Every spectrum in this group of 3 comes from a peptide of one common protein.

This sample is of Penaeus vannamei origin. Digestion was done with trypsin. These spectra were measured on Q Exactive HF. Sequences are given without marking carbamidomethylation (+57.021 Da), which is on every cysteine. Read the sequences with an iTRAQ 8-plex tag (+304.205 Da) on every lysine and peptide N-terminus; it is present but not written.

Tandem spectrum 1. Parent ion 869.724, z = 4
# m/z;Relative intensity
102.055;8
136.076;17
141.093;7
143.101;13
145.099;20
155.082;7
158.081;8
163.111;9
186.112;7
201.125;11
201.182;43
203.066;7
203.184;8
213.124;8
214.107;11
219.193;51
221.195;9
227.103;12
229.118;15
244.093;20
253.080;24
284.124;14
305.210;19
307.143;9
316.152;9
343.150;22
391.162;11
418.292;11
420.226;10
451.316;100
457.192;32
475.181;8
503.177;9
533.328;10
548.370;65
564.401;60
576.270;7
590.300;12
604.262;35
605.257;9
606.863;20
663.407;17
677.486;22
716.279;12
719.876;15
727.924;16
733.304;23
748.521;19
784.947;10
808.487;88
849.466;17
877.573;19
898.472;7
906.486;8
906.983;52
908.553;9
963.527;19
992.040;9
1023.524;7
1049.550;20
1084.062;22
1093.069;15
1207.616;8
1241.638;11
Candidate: KQEAFLENEDLGDSIDSVEALIK
Posterior probability: 0.99
Ion assignments:
- 451.316: y1
- 564.401: y2
- 906.983: b10(2+)
- 1084.062: b14-H2O(2+)
- 677.486: y3
- 606.863: b5(2+)
- 1049.550: b13(2+)
- 963.527: b11(2+)
- 877.573: y5
- 305.210: whole tag
- 748.521: y4
- 849.466: b9(2+)
- 663.407: b6(2+)
- 727.924: b7(2+)
- 1093.069: b14(2+)
- 1241.638: y20(2+)
- 533.328: b4(2+)
- 784.947: b8(2+)
- 992.040: b12(2+)
- 316.152: internal-DSI
- 102.055: E immonium
- 898.472: b10-NH3(2+)

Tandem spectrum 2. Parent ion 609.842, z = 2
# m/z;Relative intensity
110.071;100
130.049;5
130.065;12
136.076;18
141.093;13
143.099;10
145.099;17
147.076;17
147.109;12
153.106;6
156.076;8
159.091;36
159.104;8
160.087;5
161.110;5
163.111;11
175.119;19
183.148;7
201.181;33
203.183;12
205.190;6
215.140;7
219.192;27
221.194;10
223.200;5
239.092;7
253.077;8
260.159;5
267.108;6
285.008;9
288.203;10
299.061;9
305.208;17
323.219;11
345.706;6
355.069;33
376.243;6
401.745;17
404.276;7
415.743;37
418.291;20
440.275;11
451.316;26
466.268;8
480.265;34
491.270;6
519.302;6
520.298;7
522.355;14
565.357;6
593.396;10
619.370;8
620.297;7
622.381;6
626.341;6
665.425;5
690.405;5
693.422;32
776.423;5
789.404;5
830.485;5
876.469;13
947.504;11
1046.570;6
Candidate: LFGAHEIQ
Posterior probability: 0.99
Ion assignments:
- 110.071: H immonium
- 415.743: b5(2+)
- 480.265: b6(2+)
- 693.422: b4
- 418.291: b1
- 147.076: y1
- 565.357: b2
- 622.381: b3
- 260.159: y2
- 665.425: a4
- 830.485: b5
- 130.049: y1-NH3

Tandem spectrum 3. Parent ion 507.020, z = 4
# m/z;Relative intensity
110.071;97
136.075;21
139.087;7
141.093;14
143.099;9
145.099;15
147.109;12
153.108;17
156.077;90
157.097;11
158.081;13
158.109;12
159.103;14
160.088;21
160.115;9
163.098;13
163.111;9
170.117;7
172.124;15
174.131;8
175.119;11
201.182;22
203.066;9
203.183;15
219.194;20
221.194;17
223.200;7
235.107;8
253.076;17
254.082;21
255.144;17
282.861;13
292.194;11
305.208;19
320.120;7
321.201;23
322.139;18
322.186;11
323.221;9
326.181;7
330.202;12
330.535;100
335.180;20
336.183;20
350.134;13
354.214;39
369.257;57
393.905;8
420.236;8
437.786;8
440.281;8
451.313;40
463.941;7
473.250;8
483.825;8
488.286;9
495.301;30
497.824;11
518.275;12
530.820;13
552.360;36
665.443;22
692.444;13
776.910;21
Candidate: KHDAFETDFAVH
Posterior probability: 0.99
Ion assignments:
- 330.535: b3(3+)
- 110.071: H immonium
- 156.077: y1
- 369.257: b1(2+)
- 354.214: b4(3+)
- 495.301: b3(2+)
- 776.910: b8(2+)
- 255.144: y2
- 530.820: b4(2+)
- 518.275: b8(3+)
- 292.194: b2(3+)
- 437.786: b2(2+)
- 473.250: y4
- 326.181: y3

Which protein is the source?
Spectrin alpha chain (C7M84_018870, A0A3R7LUE4).